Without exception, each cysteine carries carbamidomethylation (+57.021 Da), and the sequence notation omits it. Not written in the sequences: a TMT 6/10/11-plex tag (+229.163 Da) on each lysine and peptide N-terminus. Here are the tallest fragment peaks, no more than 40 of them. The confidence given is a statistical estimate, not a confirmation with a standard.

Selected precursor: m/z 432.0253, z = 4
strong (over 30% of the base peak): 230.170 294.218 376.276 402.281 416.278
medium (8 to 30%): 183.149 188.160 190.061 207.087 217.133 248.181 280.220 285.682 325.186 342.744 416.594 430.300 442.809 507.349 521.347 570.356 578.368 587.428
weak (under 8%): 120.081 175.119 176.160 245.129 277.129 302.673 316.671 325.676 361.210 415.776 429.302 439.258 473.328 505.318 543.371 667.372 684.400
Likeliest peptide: KPFPINHGK - high, 99%
Precursor mass error: +0.9 ppm
Cleavages seen: 6 of 8
Observed mass: 1724.072 Da
Stretches of unproven order: P4-I5, H7-G8
Matched peaks: 120.081 [Imm-F]; 217.133 [int. PF-CO]; 230.170 [intact tag]; 245.129 [int. PF]; 285.682 [y3 2+]; 294.218 [b1 2+]; 325.186 [int. PIN]; 342.744 [b2 2+]; 376.276 [y1]; 416.278 [b3 2+]; 439.258 [y6-NH3 2+]; 521.347 [b5 2+]; 570.356 [y3]; 578.368 [b6 2+]; 587.428 [b1]; 667.372 [y4-NH3]; 684.400 [y4]

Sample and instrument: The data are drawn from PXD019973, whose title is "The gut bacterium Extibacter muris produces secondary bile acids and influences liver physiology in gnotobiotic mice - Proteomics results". organism=Mus musculus. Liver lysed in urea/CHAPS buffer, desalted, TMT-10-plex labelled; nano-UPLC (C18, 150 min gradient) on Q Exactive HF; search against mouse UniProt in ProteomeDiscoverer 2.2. Experimental condition: material: liver. Proteins were subjected to digestion with trypsin. MS used: Q Exactive HF.